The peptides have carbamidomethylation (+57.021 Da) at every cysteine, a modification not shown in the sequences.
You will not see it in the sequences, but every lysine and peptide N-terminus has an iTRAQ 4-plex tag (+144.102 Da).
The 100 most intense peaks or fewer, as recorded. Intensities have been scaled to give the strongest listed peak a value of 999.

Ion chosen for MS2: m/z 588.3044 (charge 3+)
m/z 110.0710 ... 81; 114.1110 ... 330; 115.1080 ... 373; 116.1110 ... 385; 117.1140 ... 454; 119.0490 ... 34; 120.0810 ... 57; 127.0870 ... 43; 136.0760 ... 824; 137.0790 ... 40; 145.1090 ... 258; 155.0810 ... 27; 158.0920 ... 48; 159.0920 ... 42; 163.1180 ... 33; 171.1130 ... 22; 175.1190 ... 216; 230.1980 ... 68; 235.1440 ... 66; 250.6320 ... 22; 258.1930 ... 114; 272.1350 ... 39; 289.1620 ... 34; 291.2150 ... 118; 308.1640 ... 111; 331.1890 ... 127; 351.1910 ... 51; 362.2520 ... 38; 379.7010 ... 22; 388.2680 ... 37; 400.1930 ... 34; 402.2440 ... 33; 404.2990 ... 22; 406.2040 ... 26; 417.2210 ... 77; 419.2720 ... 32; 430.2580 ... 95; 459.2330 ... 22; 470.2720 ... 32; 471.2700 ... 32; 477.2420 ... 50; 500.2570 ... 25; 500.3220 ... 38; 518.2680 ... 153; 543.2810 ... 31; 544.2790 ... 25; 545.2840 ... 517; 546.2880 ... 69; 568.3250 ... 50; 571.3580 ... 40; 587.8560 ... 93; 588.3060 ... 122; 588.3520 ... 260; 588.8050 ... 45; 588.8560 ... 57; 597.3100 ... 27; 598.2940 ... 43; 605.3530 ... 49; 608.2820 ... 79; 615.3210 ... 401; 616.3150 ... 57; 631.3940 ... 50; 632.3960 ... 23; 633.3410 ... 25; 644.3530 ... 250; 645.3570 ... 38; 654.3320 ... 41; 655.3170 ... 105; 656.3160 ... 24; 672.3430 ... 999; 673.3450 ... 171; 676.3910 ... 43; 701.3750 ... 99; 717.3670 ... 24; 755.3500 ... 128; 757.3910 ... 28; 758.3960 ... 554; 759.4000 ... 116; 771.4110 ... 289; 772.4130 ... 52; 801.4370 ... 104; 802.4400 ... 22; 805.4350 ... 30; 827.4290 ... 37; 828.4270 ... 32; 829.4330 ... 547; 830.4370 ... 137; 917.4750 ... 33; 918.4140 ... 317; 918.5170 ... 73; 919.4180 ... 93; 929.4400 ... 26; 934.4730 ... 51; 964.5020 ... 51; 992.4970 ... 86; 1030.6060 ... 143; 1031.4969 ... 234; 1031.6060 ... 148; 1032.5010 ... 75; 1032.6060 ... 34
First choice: WVDVGGAYVGPTQNR
Certainty: high, 99%
PTMs: only the fixed ones
Calculated mass: 1761.8920 Da
Intensity explained: 72%
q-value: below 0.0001
Protein: Amine oxidase [flavin-containing] A (Maoa, Q64133)
Protein positions: 62-76
Observed mass: 1761.891 Da
Order not shown by the fragments: none
Identified fragments:
114.1110 reporter
115.1080 reporter
116.1110 reporter
117.1140 reporter
127.0870 GP-CO internal
136.0760 imm(Y)
137.0790 imm(Y) 13C
145.1090 whole tag
155.0810 GP internal
158.0920 y1-NH3+
159.0920 imm(W)
175.1190 y1+
250.6320 y4-H2O++
272.1350 y2-NH3+
289.1620 y2+
308.1640 y5++
331.1890 b1+
400.1930 y3-NH3+
417.2210 y3+
430.2580 b2+
500.2570 y4-H2O+
518.2680 y4+
545.2840 b3+
546.2880 b3+ 13C
588.3060 p+++
597.3100 y5-H2O+
598.2940 y5-NH3+
615.3210 y5+
644.3530 b4+
645.3570 b4+ 13C
654.3320 y6-H2O+
655.3170 y6-NH3+
656.3160 y6-NH3+ 13C
672.3430 y6+
673.3450 y6+ 13C
701.3750 b5+
758.3960 b6+
759.4000 b6+ 13C
771.4110 y7+
772.4130 y7+ 13C
801.4370 a7+
802.4400 a7+ 13C
829.4330 b7+
830.4370 b7+ 13C
934.4730 y8+
964.5020 a8+
992.4970 b8+

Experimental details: The sample was prepared from Mus musculus. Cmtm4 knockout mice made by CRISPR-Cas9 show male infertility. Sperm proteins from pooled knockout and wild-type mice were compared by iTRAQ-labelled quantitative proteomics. Proteins were subjected to digestion with trypsin. The data come from Q Exactive.